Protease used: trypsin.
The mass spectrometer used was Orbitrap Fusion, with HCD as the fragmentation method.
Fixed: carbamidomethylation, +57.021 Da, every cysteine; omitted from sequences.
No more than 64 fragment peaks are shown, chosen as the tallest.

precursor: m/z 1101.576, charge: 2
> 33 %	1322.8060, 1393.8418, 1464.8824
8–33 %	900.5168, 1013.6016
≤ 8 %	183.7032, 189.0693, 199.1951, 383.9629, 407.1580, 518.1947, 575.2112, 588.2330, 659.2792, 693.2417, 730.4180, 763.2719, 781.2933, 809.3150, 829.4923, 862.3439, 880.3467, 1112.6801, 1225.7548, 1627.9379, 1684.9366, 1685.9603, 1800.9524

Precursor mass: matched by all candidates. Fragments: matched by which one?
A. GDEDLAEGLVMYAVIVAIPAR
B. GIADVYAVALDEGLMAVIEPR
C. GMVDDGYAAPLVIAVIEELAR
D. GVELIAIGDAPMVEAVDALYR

(C)
b and y ion matches: 0 for A, 0 for B, 16 for C and 0 for D.

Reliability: almost certain
Annotated peaks: b2 (189.0693) | DGYA internal (407.1580) | b5 (518.1947) | b6 (575.2112) | y6 (730.4180) | b8 (809.3150) | y7 (829.4923) | b9-H2O (862.3439) | b9 (880.3467) | y8 (900.5168) | y9 (1013.6016) | y10 (1112.6801) | y11 (1225.7548) | y12 (1322.8060) | y13 (1393.8418) | y14 (1464.8824) | y15 (1627.9379) | y16 (1684.9366)